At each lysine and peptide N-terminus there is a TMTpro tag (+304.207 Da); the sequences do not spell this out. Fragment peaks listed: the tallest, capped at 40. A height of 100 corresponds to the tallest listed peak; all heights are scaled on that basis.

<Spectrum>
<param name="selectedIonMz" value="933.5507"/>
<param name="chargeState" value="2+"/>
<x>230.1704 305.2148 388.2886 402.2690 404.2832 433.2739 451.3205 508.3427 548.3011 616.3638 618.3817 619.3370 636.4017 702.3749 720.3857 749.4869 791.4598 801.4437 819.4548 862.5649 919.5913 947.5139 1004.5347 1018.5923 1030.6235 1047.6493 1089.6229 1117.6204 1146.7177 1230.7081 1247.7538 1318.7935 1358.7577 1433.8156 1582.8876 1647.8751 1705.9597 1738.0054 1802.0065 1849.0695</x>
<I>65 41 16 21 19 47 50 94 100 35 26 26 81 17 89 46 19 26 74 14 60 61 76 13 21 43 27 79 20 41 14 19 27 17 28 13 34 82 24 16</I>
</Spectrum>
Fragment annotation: {"451.3205": "y(1) +K", "508.3427": "y(2) +G", "636.4017": "y(3) +Q", "749.4869": "y(4) +I", "862.5649": "y(5) +L", "919.5913": "y(6) +G", "1047.6493": "y(7) +Q", "1146.7177": "y(8) +V", "1318.7935": "y(10) +AT", "433.2739": "b(1) +Q", "548.3011": "b(2) +N[Deamidated]", "619.3370": "b(3) +A", "720.3857": "b(4) +T", "819.4548": "b(5) +V", "947.5139": "b(6) +Q", "1004.5347": "b(7) +G", "1117.6204": "b(8) +L", "1230.7081": "b(9) +I", "1358.7577": "b(10) +Q", "1030.6235": "y(7)-NH3", "702.3749": "b(4)-H2O", "801.4437": "b(5)-H2O", "791.4598": "a(5)", "1089.6229": "a(8)", "305.2148": "whole tag"}
Peptide call: QN[Deamidated]ATVQGLIQGK [confident]
Calculated mass: 1865.0868 Da
Precursor mass error: +0.0 ppm
Matched intensity: 74%
Bonds covered: 11 of 11
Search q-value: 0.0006
Source protein: Titin (Ttn, A2ASS6)
Position in protein: 18462-18473
Protein's organism: Mus musculus
Precursor neutral mass: 1865.087 Da
Order not fixed by the main ion series: none

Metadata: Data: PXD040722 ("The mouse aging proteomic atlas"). Source species: Mus musculus. Recorded for this sample: strain: C57BL/6J; genotype: wild type; mixed in run: ages 6, 15, 24 and 30 months. The digest was prepared with trypsin. Acquisition instrument: Orbitrap Fusion Lumos.